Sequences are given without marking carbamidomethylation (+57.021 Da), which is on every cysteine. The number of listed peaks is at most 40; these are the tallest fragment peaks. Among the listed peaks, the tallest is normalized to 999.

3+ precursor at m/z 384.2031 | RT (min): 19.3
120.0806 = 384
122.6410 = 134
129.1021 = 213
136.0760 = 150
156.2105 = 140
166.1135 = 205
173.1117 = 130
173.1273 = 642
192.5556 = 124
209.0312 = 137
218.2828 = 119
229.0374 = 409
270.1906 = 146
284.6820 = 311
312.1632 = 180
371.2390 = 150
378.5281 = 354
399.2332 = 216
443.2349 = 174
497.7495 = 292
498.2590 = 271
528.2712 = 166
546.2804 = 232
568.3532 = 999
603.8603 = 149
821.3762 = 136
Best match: RLEEYERR (very high)
Modified residues: none | Chemical formula: C48H79N17O16 | Calculated mass: 1149.5891 Da | Error: -1.4 ppm | Matched intensity: 31% | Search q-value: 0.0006 | Protein match: Ras GTPase-activating protein nGAP (RASAL2, Q9UJF2) | Species: Homo sapiens
Ion assignments: 136.0760 -> immonium Y, 166.1135 -> y(2)^2, 270.1906 -> b(2), 312.1632 -> y(4)^2, 371.2390 -> a(3), 378.5281 -> p-NH3^3, 399.2332 -> b(3), 443.2349 -> y(3)-NH3, 497.7495 -> y(7)^2, 528.2712 -> b(4)

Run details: The sample was sourced from Homo sapiens. Sample details: material: frontal cortex; clinical group: Alzheimer's disease. Enzyme: trypsin. Instrument: Orbitrap Eclipse (fragmentation by HCD).